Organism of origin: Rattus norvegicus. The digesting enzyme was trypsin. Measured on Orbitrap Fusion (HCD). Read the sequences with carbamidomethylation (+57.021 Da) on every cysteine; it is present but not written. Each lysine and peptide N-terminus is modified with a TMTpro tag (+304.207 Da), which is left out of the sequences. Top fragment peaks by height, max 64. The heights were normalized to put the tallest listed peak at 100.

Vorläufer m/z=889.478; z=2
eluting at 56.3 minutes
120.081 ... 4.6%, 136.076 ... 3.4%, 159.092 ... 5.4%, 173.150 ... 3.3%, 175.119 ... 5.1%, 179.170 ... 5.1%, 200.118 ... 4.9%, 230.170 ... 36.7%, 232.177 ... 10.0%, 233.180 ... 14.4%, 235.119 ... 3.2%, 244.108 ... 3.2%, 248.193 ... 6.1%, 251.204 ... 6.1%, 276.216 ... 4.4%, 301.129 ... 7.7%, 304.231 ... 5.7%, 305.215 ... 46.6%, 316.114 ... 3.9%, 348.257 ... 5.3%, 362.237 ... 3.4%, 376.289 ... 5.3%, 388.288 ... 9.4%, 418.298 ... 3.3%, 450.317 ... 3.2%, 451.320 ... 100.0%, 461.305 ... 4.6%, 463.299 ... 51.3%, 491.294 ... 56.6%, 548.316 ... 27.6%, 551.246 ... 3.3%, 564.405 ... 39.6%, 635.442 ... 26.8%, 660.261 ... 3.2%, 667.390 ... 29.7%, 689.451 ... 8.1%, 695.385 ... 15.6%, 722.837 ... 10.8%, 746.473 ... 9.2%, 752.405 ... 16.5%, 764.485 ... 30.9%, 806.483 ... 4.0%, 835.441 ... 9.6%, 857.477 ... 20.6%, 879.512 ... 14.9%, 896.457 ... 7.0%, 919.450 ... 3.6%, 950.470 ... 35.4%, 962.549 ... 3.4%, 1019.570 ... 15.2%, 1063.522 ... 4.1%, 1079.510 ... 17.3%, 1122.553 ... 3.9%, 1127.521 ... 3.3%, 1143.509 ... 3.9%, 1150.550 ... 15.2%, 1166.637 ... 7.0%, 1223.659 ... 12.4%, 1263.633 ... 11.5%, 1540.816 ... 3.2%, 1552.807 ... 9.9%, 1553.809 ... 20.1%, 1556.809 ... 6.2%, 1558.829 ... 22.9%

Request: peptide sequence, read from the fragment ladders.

The uncharged mass of the precursor at m/z 889.478 (2+) is 1776.941 Da.

y series, read from the C-terminus, starting from water plus a proton (19.018):
y1 451.320: +432.302 = K(+304.21)
y2 564.405: +113.085 = L/I
y3 635.442: +71.037 = A
y4 764.485: +129.043 = E
y5 879.512: +115.027 = D
Going from the last y ion to the whole peptide (MH+): 898.44 = a stretch of undetermined residues

Reading the b ions from the N-terminus, with a proton (1.007) as the start:
b1 491.294: +490.287 = W with the terminal +304.21
b2 548.316: +57.022 = G
b3 695.385: +147.069 = F
b4 752.405: +57.020 = G
b ion 1143.509: +391.104 = a stretch of undetermined residues
Last b -> MH+ - H2O (whole peptide): 616.43 = a stretch of undetermined residues

Joining the ladders at b 752.405 and y 879.512: 147.04 = M(+15.99)

Peptide matched to the spectrum: WGFGM(+15.99)DEALK, computed mass 1776.937 Da. Telling L from I takes more than these masses.

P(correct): 0.99
Ions assigned:
- 120.081: imm(F)
- 159.092: imm(W)
- 305.215: whole tag
- 316.114: int. DEA
- 451.320: y1
- 463.299: a1
- 491.294: b1
- 548.316: b2
- 564.405: y2
- 635.442: y3
- 667.390: a3
- 695.385: b3
- 746.473: y4-H2O
- 752.405: b4
- 764.485: y4
- 835.441: b5-CH4SO
- 857.477: parent-CH4SO 2+
- 879.512: y5
- 950.470: b6-CH4SO
- 962.549: y6-CH4SO
- 1019.570: y7-CH4SO
- 1079.510: b7-CH4SO
- 1143.509: b7
- 1150.550: b8-CH4SO
- 1166.637: y8-CH4SO
- 1223.659: y9-CH4SO
- 1263.633: b9-CH4SO